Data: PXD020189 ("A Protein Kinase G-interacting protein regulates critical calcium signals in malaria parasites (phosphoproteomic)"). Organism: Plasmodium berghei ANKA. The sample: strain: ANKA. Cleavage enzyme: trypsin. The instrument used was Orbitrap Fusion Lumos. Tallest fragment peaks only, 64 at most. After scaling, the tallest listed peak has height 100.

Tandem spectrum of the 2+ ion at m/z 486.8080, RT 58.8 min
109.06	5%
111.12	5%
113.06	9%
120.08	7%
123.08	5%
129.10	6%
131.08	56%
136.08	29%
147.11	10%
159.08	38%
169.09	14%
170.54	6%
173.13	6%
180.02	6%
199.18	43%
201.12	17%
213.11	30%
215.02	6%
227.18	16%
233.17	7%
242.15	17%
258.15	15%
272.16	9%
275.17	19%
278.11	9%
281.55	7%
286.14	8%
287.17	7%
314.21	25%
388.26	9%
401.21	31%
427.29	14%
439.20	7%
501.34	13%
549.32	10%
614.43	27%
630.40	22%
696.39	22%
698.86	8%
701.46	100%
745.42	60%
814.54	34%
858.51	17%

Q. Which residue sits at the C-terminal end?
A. Lysine, written K.

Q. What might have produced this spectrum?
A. SAISLLIQK
Confidence in the match: high, 99%

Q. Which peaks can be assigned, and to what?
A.
m/z 129.10: y1-H2O
m/z 131.08: a2
m/z 147.11: y1
m/z 159.08: b2
m/z 173.13: int IS-CO
m/z 199.18: int LL-CO
m/z 201.12: int IS
m/z 227.18: int LL
m/z 242.15: int IQ
m/z 258.15: y2-NH3
m/z 272.16: b3
m/z 275.17: y2
m/z 314.21: int ISL
m/z 388.26: y3
m/z 427.29: int ISLL
m/z 501.34: y4
m/z 614.43: y5
m/z 701.46: y6
m/z 814.54: y7

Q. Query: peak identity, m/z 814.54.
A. Ion y7 is the peak at m/z 814.54: the last 7 residues (ISLLIQK), charge 1+.

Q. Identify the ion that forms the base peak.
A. Assignment for m/z 701.46: y6, i.e. the last 6 residues (SLLIQK), charge 1+.

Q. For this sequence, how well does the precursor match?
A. Theory gives m/z 486.8080; the error is then -0.1 ppm.